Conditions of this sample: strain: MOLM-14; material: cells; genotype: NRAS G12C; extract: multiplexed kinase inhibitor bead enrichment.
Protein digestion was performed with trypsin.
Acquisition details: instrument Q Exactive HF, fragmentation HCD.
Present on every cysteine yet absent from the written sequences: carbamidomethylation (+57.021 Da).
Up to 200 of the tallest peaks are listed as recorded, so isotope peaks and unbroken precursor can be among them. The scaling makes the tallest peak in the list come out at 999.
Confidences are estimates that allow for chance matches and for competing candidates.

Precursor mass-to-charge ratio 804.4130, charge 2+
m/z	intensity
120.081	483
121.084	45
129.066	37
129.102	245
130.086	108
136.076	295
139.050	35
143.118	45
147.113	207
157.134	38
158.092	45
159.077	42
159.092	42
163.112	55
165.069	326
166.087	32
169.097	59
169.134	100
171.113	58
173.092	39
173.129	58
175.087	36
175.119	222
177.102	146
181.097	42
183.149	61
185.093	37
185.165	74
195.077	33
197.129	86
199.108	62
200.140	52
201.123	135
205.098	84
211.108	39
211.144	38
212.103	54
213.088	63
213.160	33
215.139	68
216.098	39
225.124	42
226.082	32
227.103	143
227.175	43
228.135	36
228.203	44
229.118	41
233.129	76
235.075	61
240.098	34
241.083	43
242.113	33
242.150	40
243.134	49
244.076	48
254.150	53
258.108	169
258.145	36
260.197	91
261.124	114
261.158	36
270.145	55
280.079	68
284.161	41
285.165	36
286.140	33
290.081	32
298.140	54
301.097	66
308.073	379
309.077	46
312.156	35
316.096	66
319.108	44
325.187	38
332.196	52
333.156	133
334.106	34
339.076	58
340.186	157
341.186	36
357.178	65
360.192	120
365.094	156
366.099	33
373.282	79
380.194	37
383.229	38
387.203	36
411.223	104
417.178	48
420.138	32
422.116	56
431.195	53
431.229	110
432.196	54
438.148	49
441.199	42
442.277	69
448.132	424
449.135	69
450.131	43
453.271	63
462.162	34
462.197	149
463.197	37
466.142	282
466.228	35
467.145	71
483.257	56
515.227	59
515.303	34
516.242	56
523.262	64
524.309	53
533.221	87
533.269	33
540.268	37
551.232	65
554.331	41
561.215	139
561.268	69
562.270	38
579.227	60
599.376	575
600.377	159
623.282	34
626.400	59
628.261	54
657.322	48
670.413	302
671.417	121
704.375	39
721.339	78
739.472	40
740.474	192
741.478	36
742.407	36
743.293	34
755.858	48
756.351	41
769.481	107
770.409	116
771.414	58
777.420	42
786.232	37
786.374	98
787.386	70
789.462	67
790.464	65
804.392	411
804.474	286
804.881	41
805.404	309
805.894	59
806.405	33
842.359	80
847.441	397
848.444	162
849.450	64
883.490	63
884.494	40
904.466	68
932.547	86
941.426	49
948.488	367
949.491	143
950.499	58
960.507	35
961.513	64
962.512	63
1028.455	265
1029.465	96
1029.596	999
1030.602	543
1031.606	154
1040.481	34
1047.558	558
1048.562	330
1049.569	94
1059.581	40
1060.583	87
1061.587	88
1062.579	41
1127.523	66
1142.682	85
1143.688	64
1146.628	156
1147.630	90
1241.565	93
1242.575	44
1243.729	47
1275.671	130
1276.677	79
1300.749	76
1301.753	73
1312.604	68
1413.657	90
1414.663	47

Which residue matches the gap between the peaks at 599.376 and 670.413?
The residue mass of alanine (A) is 71.037, which matches the gap of 71.037.

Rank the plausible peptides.
#1 M(+15.99)CGTLPYVAPELLK [confident, 99%]

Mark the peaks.
y1+ at 147.113; y2+ at 260.197; y3+ at 373.282; y5+ at 599.376; y6+ at 670.413; y7+ at 769.481; y8+ at 932.547; y9+ at 1029.596; y9++ at 515.303; y10+ at 1142.682; y11+ at 1243.729; y12+ at 1300.749; b2+ at 308.073; b3+ at 365.094; b4+ at 466.142; b5+ at 579.227; y1-H2O+ at 129.102; y1-NH3+ at 130.086; b2-CH4SO+ at 244.076; b3-CH4SO+ at 301.097; b4-H2O+ at 448.132; b5-CH4SO+ at 515.227; b5-H2O+ at 561.215; a2+ at 280.079; a4+ at 438.148; a5+ at 551.232; internal APE at 298.140; internal CGT at 319.108; internal PEL at 340.186; internal PYV at 360.192; internal APEL at 411.223; internal PYVA at 431.229; internal PELL at 453.271; internal PYVAPE at 657.322; Imm-Y at 136.076; b2+ isotope at 309.077; b3+ isotope at 366.099; b4-H2O+ isotope at 449.135; b4+ isotope at 467.145; y5+ isotope at 600.377; y6+ isotope at 671.417; y9+ isotope at 1030.602; y9+ 2nd isotope at 1031.606; y10+ isotope at 1143.688; y12+ isotope at 1301.753

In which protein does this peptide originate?
Serine/threonine-protein kinase Chk1 (CHEK1, O14757), residues 167 to 180.